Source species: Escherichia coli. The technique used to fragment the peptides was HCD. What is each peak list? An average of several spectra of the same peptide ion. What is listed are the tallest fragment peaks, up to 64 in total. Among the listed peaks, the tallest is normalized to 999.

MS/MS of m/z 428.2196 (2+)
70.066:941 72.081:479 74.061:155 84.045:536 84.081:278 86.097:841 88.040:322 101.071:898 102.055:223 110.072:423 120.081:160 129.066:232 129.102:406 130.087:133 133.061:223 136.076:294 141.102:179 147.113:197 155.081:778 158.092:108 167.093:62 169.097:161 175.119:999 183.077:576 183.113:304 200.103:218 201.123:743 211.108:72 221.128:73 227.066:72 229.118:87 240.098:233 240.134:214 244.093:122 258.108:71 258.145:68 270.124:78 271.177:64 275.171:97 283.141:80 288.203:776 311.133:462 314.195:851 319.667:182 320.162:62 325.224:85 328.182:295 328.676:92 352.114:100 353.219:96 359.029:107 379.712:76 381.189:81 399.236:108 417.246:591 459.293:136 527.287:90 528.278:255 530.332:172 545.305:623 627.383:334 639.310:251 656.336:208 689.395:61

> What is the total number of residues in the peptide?
Peptide length = 7 residues.

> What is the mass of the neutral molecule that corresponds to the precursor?
Evaluating 2 × (m/z − 1.00728) gives 854.425 Da.

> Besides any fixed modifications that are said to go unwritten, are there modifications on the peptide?
Affirmative: cyclisation to pyroglutamate on Q1.

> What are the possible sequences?
Q(pyro)AQQELR [99%]

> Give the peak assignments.
175.12 = y1; 288.20 = y2; 417.25 = y3; 545.31 = y4; 183.08 = b2; 311.13 = b3; 158.09 = y1-NH3; 271.18 = y2-NH3; 399.24 = y3-H2O; 527.29 = y4-H2O; 528.28 = y4-NH3; 656.34 = y5-NH3; 328.18 = y5-H2O++; 328.68 = y5-NH3++; 84.05 = a1; 155.08 = a2; 283.14 = a3; 200.10 = internal AQ; 240.10 = internal QE-H2O; 258.11 = internal QE; 86.10 = Imm-L/I; 101.07 = Imm-Q; 102.06 = Imm-E

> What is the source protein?
Phosphoserine aminotransferase (serC, P23721), residues 21 to 27.

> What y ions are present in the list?
y1, y2, y3 and y4.